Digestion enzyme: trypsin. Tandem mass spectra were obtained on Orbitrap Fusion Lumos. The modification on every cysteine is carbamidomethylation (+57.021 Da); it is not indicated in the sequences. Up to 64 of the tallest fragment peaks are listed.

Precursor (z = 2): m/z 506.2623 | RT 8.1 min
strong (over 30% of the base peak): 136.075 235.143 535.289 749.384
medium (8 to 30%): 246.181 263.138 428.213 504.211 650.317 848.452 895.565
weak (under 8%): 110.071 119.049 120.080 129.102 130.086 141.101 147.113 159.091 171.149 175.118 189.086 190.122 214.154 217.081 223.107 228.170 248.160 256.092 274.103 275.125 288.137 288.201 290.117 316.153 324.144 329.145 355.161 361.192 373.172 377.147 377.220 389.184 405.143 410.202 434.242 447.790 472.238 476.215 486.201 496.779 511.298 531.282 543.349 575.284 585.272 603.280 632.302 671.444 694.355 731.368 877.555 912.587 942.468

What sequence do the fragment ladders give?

The uncharged mass of the precursor at m/z 506.2623 (2+) is 1010.510 Da.

We read the y series from the C-terminus, starting from water plus a proton (19.018):
y1 147.113: +128.095 = K
y2 246.181: +99.068 = V
y3 377.220: +131.039 = M
y4 434.242: +57.022 = G
y5 535.289: +101.047 = T
y6 650.317: +115.028 = D
y7 749.384: +99.067 = V
y8 848.452: +99.068 = V
From the end of the y ladder to the whole peptide (MH+): 163.07 = Y

Spectrum assigned to YVVDTGMVK (calc. 1010.511 Da).

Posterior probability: 99%
Assignments: 129.102: y1-H2O; 130.086: y1-NH3; 136.075: Y immonium; 147.113: y1; 189.086: DT-CO internal; 217.081: DT internal; 228.170: y2-H2O; 235.143: a2; 246.181: y2; 256.092: DTG-H2O internal; 263.138: b2; 274.103: DTG internal; 288.137: GMV internal; 290.117: TGM internal; 373.172: VDTG internal; 377.220: y3; 389.184: TGMV internal; 405.143: DTGM internal; 434.242: y4; 535.289: y5; 632.302: y6-H2O; 650.317: y6; 731.368: y7-H2O; 749.384: y7; 848.452: y8